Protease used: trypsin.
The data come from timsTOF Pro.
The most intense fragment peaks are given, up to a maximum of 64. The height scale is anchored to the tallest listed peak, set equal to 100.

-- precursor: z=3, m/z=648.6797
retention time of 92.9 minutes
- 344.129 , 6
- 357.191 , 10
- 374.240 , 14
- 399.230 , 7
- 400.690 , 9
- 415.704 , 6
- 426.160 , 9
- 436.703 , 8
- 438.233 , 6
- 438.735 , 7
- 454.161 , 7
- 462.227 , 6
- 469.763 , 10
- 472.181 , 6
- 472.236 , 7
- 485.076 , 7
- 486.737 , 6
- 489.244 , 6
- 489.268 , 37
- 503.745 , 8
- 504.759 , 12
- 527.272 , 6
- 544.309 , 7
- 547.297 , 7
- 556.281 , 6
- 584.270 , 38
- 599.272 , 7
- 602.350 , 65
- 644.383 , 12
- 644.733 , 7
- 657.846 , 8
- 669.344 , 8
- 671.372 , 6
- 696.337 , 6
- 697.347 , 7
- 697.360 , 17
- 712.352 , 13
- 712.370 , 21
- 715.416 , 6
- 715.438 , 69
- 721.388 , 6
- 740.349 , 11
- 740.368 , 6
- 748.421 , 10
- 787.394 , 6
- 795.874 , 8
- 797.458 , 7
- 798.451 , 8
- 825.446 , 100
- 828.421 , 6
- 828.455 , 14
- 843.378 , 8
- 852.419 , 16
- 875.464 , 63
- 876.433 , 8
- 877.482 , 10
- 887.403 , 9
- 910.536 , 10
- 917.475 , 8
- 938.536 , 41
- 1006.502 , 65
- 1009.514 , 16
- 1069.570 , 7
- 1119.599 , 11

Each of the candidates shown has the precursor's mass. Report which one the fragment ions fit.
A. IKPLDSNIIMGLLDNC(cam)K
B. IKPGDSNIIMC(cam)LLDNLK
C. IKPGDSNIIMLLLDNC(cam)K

B - IKPGDSNIIMC(cam)LLDNLK. Matched b and y ions: 0 for A, 13 for B and 9 for C.

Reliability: 99%
Fragment ions: [(374.240, "y3"), (489.268, "y4"), (602.350, "y5"), (715.438, "y6"), (875.464, "y7"), (438.233, "y7 2+"), (1006.502, "y8"), (1119.599, "y9"), (712.370, "b7"), (825.446, "b8"), (938.536, "b9"), (469.763, "b9 2+"), (1069.570, "b10"), (472.236, "y4-NH3"), (910.536, "a9"), (584.270, "PGDSNI internal"), (438.735, "y7 2+ 13C")]